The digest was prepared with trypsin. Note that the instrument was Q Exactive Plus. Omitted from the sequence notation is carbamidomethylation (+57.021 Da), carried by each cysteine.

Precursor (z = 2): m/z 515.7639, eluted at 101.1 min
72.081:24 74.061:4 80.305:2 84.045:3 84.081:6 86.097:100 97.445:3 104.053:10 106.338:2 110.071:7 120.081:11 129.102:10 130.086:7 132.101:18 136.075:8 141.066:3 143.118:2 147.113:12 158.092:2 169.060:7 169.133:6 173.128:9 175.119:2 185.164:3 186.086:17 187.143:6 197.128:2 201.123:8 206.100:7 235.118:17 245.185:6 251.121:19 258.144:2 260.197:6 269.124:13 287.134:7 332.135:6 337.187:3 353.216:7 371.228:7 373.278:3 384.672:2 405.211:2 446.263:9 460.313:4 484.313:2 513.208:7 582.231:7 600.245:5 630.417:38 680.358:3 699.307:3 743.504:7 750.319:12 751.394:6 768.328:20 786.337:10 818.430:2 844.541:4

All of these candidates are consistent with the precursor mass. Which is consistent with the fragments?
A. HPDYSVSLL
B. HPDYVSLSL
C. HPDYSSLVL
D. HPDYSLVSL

Option A, HPDYSVSLL.

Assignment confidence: high
Peaks accounted for: immonium V = 72.081; immonium L/I = 86.097; immonium H = 110.071; y1 = 132.101; immonium Y = 136.075; int. SL-CO = 173.128; int. SL = 201.123; b2 = 235.118; y2 = 245.185; b3-H2O = 332.135; b7-H2O²⁺ = 384.672; b4 = 513.208; b5-H2O = 582.231; b5 = 600.245; b6 = 699.307; b7-H2O = 768.328; b7 = 786.337